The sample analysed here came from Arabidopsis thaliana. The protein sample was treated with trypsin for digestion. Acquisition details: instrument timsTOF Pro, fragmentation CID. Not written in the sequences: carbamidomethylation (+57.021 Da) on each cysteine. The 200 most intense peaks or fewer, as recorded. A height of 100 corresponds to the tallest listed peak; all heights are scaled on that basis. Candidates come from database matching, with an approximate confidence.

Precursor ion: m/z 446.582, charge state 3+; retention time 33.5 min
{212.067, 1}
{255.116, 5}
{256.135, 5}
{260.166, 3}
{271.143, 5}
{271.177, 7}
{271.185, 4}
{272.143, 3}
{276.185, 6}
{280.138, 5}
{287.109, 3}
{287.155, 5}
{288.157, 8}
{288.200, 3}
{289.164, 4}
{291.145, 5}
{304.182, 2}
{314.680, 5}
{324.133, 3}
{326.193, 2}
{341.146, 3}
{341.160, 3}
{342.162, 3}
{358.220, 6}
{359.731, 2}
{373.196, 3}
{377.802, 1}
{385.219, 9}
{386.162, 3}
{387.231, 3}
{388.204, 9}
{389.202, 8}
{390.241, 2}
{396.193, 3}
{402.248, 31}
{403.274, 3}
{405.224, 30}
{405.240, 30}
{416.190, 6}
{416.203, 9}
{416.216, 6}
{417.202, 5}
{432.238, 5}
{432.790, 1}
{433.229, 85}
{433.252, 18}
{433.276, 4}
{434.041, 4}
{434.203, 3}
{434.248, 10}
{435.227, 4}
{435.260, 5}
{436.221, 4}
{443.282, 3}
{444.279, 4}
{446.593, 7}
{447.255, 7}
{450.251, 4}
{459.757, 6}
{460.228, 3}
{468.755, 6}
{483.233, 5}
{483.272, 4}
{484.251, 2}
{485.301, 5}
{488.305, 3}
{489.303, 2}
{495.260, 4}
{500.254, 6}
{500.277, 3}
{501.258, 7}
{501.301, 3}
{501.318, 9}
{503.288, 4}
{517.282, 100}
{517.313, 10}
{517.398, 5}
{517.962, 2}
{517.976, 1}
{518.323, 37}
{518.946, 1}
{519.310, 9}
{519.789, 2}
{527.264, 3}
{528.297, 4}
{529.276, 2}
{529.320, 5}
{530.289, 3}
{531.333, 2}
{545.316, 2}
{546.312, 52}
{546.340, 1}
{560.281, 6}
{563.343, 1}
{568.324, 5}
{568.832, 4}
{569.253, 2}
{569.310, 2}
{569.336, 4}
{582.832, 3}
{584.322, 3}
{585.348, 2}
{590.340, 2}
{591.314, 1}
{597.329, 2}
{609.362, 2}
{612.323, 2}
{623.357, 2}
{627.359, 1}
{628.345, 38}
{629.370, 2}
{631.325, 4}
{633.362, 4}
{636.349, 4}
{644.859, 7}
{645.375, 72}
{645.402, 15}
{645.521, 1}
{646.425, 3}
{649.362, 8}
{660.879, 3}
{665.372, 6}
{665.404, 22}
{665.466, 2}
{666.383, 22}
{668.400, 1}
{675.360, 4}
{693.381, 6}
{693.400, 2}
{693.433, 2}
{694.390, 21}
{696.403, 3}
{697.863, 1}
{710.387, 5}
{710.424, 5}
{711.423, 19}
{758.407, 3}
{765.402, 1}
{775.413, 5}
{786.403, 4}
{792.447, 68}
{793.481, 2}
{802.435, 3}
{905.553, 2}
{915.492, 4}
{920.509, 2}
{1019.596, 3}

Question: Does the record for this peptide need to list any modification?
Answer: Nope.

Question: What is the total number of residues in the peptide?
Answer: It contains 10 residues.

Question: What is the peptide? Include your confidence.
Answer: RFEIFKDNLR (near certain)

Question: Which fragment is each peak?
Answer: 517.282 y4 | 433.229 b3 | 645.375 y5 | 792.447 y6 | 546.312 b4 | 628.345 y5-NH3 | 402.248 y3 | 405.224 a3 | 385.219 y3-NH3 | 271.177 y2-NH3 | 693.381 b5 | 416.190 b3-NH3 | 468.755 b7++ | 459.757 b7-H2O++ | 276.185 a2 | 500.254 y4-NH3 | 314.680 y5-NH3++ | 775.413 y6-NH3 | 287.155 b2-NH3 | 675.360 b5-H2O | 528.297 b4-H2O | 288.200 y2 | 304.182 b2 | 529.276 b4-NH3 | 627.359 y5-H2O

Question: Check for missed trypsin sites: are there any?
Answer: Missed after R1 and K6; count 2.

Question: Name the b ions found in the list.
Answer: b2, b3, b4, b5 and b7.

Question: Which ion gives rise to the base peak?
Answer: m/z 517.282 is due to y4, that is, the last 4 residues (DNLR), charge 1+.